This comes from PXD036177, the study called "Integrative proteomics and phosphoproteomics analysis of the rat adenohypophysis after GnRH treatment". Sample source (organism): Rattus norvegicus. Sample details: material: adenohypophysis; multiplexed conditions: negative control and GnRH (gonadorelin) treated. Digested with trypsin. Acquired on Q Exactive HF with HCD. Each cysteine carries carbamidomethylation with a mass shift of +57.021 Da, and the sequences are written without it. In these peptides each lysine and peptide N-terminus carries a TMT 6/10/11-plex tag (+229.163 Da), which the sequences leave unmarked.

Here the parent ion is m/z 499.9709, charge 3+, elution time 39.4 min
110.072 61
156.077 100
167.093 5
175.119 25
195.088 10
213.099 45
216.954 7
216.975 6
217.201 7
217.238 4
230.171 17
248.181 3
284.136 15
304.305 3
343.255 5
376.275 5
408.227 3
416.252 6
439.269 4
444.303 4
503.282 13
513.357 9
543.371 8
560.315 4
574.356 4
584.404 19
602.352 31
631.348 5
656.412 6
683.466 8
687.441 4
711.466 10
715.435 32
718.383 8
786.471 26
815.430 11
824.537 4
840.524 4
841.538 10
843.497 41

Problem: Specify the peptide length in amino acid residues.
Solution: Length: 13 residues.

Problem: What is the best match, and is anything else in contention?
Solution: VLAAVPSAGSLQR - very high, 98%

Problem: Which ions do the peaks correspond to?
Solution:
| m/z | ion |
|---|---|
| 175.119 | y1 |
| 230.171 | cleaved tag |
| 408.227 | y8 2+ |
| 513.357 | b3 |
| 560.315 | y5 |
| 584.404 | b4 |
| 631.348 | y6 |
| 683.466 | b5 |
| 718.383 | y7 |
| 815.430 | y8 |

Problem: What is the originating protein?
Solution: Scribble planar cell polarity protein (Scrib, A0ABK0LKA1), residues 1254 to 1266.

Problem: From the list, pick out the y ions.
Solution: y1, y5, y6, y7 and y8.

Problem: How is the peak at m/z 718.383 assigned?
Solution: m/z 718.383 represents y7, namely the last 7 residues (SAGSLQR), charge 1+.

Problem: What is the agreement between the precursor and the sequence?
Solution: We calculate m/z 499.9699, so the error is +2.1 ppm.